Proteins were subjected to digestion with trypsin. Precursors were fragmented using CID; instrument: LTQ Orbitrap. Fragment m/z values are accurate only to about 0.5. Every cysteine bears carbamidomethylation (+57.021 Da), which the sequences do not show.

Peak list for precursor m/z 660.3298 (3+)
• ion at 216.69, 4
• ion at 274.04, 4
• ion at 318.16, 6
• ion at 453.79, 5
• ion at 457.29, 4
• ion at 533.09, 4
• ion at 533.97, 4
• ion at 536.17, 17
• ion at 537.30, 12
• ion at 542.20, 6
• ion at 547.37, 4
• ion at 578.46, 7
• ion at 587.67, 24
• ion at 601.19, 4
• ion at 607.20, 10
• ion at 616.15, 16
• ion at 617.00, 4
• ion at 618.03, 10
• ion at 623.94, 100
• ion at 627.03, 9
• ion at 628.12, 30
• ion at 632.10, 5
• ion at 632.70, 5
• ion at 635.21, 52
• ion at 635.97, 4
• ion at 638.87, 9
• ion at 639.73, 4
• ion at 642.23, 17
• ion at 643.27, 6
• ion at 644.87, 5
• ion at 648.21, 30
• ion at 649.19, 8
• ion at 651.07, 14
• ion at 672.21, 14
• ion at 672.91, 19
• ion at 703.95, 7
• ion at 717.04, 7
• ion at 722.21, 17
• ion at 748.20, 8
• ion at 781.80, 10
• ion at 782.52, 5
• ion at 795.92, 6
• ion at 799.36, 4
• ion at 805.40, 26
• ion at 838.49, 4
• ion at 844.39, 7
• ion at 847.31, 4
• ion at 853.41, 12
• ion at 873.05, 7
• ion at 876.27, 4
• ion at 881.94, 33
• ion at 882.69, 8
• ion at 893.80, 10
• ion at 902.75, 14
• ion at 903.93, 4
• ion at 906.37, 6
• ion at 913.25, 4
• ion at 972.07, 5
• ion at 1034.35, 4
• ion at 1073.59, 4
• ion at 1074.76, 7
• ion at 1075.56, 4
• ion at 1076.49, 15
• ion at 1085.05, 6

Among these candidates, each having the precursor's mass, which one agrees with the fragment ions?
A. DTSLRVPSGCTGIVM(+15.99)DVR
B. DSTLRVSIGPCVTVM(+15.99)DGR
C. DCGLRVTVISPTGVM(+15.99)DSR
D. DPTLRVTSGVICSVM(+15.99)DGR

Answer A: DTSLRVPSGCTGIVM(+15.99)DVR. Matched b and y ions: 26 for A, 6 for B, 3 for C and 2 for D.

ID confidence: 99%
Explained peaks:
mz,ion
274.04,y2
457.29,b9^2
536.17,y4
587.67,b11^2
607.20,b12-H2O^2
616.15,b12^2 or y17-H2O^3
635.21,y5
672.21,b6
672.91,b13^2
703.95,y13^2
722.21,b14^2
748.20,y6
781.80,y14^2
795.92,b15^2
805.40,y7
853.41,b16^2
881.94,y16^2
893.80,b17-H2O^2
902.75,b17^2
906.37,y8
913.25,b9
1073.59,b10